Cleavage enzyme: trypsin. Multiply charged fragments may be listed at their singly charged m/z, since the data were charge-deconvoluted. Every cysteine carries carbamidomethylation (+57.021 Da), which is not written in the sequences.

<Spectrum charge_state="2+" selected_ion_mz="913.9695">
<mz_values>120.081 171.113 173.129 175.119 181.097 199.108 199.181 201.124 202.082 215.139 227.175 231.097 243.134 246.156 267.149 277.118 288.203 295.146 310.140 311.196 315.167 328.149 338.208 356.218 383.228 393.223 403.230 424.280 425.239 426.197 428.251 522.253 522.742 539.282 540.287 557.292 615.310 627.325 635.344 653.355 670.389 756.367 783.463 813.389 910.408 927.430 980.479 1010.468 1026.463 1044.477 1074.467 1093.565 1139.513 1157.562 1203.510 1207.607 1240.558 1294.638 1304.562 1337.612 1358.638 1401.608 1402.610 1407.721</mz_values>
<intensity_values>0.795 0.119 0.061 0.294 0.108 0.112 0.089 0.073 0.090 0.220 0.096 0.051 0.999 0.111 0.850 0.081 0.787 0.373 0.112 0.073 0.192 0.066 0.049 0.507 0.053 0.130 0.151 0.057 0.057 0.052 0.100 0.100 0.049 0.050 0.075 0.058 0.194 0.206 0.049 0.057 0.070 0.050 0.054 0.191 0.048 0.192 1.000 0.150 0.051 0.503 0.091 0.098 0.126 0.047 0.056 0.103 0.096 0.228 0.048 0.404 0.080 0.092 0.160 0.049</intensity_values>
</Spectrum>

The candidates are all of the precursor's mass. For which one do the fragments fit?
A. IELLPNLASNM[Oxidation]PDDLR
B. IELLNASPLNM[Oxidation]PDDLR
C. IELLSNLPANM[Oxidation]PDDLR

IELLSNLPANM[Oxidation]PDDLR, listed as C.

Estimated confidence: 99%
Fragment annotation: 980.479 y9-CH4SO; 243.134 b2; 288.203 y2; 356.218 b3; 1044.477 y9; 175.119 y1; 1294.638 y12-CH4SO; 215.139 a2; 615.310 y5; 315.167 internal-LSN; 403.230 y3; 1207.607 y11-CH4SO; 428.251 internal-LLSN; 1093.565 y10-CH4SO; 1358.638 y12; 653.355 b6-NH3; 783.463 b7; 1026.463 y9-H2O; 338.208 b3-H2O; 522.742 y9 2+; 1407.721 y13-CH4SO; 1157.562 y10